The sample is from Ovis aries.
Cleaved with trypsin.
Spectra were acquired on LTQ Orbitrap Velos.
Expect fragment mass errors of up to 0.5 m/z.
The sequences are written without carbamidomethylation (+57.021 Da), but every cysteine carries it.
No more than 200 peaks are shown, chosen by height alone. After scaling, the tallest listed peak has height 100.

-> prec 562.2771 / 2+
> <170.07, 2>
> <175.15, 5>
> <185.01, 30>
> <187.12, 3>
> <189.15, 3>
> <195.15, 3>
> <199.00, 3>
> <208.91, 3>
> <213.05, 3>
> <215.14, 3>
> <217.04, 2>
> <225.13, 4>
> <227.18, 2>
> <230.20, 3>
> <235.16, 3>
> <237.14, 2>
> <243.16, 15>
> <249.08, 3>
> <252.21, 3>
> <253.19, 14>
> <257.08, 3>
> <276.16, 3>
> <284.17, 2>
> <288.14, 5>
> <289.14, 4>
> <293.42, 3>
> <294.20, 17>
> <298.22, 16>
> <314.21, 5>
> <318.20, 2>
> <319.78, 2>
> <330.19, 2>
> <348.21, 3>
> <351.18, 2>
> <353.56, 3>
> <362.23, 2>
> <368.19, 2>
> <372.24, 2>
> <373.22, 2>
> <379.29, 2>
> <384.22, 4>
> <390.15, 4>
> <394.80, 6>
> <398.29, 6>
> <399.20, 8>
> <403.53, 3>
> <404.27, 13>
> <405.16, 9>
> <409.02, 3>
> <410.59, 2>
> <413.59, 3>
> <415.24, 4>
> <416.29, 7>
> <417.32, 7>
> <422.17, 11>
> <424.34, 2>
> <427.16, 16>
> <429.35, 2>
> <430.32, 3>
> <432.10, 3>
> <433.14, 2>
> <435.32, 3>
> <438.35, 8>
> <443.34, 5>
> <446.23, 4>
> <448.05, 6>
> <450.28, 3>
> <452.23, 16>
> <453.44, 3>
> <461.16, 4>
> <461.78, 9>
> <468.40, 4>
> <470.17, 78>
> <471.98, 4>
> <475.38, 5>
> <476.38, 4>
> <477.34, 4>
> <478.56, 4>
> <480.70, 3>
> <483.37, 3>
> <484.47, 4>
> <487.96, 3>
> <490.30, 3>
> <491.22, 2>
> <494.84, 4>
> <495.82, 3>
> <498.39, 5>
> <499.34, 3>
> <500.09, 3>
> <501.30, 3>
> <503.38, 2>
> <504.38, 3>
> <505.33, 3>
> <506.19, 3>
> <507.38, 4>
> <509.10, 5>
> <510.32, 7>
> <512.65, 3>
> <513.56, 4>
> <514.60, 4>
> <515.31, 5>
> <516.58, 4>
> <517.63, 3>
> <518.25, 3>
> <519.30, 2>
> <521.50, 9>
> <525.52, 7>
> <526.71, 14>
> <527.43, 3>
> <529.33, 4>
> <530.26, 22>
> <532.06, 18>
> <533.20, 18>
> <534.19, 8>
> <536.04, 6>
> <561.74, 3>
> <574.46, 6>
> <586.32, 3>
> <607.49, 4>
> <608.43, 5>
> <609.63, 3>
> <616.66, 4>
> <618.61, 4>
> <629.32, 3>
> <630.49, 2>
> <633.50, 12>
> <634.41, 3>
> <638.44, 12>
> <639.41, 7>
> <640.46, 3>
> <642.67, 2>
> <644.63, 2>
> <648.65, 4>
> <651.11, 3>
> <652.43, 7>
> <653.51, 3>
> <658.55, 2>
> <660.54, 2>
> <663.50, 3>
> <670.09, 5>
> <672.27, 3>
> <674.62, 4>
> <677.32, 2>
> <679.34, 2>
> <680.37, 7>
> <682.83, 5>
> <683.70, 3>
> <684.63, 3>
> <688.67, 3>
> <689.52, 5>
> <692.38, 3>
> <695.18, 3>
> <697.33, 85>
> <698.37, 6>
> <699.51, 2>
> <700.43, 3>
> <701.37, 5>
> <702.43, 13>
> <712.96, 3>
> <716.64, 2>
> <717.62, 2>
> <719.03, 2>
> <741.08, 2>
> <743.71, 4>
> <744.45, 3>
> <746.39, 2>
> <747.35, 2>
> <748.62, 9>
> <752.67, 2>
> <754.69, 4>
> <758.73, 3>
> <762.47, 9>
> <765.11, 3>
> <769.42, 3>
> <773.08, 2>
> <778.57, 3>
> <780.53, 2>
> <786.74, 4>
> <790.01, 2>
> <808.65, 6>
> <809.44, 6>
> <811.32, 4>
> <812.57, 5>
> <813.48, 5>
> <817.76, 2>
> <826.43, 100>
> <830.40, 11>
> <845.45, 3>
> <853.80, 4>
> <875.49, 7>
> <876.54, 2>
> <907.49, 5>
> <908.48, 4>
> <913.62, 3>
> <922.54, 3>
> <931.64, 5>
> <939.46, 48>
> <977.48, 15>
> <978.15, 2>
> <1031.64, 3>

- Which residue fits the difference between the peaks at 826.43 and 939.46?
  Difference 113.03, in line with leucine or isoleucine (L/I) (residue mass 113.08).

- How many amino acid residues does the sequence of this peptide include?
  Number of residues: 9.

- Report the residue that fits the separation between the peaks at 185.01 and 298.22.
  The spacing comes out at 113.21. That corresponds to leucine or isoleucine (L/I), residue mass 113.08.

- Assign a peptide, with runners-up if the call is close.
  ALLEM(+15.99)QQM(+15.99)K
Probability: 99%

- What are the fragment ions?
  826.43 is y6; 697.33 is y5; 470.17 is y7++; 939.46 is y7; 185.01 is b2; 294.20 is y2; 427.16 is b4; 298.22 is b3; 977.48 is b8; 526.71 is y8++; 702.43 is b6; 404.27 is y3-H2O; 830.40 is b7; 422.17 is y3; 698.37 is y5 isotope

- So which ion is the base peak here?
  That's y6 at m/z 826.43, in other words the last 6 residues (EMQQMK), charge 1+.

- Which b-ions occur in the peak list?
  b2, b3, b4, b6, b7 and b8.

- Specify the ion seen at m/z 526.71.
  It is y8++ at m/z 526.71: the last 8 residues (LLEMQQMK), charge 2+.

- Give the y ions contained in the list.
  y2, y3, y5, y6, y7 and y8.